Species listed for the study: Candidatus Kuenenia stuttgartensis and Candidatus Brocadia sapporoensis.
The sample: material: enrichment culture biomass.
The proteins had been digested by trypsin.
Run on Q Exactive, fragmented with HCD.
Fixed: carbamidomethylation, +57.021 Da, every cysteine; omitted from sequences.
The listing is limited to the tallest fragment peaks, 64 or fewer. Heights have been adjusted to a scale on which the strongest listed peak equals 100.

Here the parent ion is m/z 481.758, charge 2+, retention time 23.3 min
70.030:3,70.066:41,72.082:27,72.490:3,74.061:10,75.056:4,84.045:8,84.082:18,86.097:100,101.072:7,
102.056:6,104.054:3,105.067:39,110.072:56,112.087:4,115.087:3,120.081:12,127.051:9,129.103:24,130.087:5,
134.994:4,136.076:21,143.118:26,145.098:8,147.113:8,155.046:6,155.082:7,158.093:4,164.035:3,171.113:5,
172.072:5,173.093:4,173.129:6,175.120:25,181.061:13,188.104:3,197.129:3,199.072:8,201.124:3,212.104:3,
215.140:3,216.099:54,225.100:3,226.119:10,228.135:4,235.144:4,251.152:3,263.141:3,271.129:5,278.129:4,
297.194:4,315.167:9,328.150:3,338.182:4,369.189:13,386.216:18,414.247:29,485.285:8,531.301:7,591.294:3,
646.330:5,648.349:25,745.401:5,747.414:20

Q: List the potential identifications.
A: SQVYVPNR (99%)

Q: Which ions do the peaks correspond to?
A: y1 = 175.12, y3 = 386.22, y4 = 485.29, y5 = 648.35, y6 = 747.41, b2 = 216.10, b3 = 315.17, y1-NH3 = 158.09, y3-NH3 = 369.19, b2-NH3 = 199.07, a2 = 188.10, imm. P = 70.07, imm. V = 72.08, imm. Q-NH3 = 84.05, imm. Q = 101.07, imm. R-NH3 = 112.09, imm. Y = 136.08

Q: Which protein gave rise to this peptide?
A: Bifunctional chorismate mutase/prephenate dehydratase (pheA, Q1Q4R8, Kuenenia stuttgartiensis), residues 40 to 47 (not unique: other genes encoding it, 1).

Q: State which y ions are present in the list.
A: y1, y3, y4, y5 and y6.

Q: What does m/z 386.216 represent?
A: At m/z 386.216: y3, corresponding to the last 3 residues (PNR), charge 1+.

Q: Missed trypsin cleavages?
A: No.